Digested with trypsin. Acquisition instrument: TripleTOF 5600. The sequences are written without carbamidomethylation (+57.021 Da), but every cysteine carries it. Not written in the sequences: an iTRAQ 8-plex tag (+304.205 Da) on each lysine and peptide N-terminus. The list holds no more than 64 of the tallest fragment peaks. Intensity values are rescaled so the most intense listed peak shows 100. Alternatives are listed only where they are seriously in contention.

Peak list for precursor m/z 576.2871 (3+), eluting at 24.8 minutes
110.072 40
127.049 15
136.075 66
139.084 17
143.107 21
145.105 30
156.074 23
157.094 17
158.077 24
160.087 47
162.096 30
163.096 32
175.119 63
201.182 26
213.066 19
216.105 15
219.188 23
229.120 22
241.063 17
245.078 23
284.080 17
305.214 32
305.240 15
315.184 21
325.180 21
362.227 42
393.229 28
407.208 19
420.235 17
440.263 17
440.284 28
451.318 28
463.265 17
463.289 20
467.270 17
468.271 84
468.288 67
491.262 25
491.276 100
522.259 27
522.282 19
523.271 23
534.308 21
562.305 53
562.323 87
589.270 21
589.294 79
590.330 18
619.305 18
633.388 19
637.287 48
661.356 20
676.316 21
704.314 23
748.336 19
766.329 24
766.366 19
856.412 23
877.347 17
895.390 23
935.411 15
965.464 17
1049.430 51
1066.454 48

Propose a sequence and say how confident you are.
GEAVGNEEDEFAR
Assignment confidence: 0.99

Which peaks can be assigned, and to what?
b2 491.276 | y1 175.119 | b3 562.305 | y9-NH3 1049.430 | y5 637.287 | y9 1066.454 | b1 362.227 | cleaved tag 305.214 | y3 393.229 | y4 522.259 | y6 766.329 | y7 895.390 | a3 534.308 | a2 463.289 | y6-H2O 748.336 | y7-H2O 877.347

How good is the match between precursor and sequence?
Compared with the calculated m/z (576.2777), the error amounts to +16.3 ppm.

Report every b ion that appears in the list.
b1, b2 and b3.

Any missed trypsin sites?
None were missed.